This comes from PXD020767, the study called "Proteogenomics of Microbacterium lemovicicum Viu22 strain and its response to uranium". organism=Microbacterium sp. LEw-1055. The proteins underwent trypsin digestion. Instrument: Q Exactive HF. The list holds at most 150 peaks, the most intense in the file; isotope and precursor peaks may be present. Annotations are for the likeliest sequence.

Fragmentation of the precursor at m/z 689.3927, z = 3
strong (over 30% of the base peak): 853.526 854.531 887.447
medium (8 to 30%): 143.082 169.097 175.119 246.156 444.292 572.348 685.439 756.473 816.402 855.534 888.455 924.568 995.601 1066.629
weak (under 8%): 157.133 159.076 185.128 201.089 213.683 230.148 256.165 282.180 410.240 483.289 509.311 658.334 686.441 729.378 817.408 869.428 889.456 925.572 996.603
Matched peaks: {"175.12": "y1 +R", "246.16": "y2 +A", "444.29": "y4 +VV", "572.35": "y5 +Q", "685.44": "y6 +L", "756.47": "y7 +A", "853.53": "y8 +P", "924.57": "y9 +A", "995.60": "y10 +A", "1066.63": "y11 +A", "159.08": "b2 +SA", "816.40": "b8", "887.45": "b9 +A", "483.29": "b5-H2O", "869.43": "b9-H2O", "143.08": "internal AA", "157.13": "internal AI-CO", "169.10": "internal AP", "185.13": "internal AI", "201.09": "internal AE", "230.15": "internal TK", "256.17": "internal AIA", "282.18": "internal PAL", "410.24": "internal PALQ", "509.31": "internal PALQV", "686.44": "y6 M+1", "817.41": "b8 M+1", "854.53": "y8 M+1", "855.53": "y8 M+2", "888.46": "b9 M+1", "889.46": "b9 M+2", "925.57": "y9 M+1", "996.60": "y10 M+1"}
Best candidate: SATKIDAEAIAAAPALQVVAR
Reliability: near certain
Modified residues: none; Chemical formula: C90H156N26O29; Mass error: +1.5 ppm; Explained intensity: 98%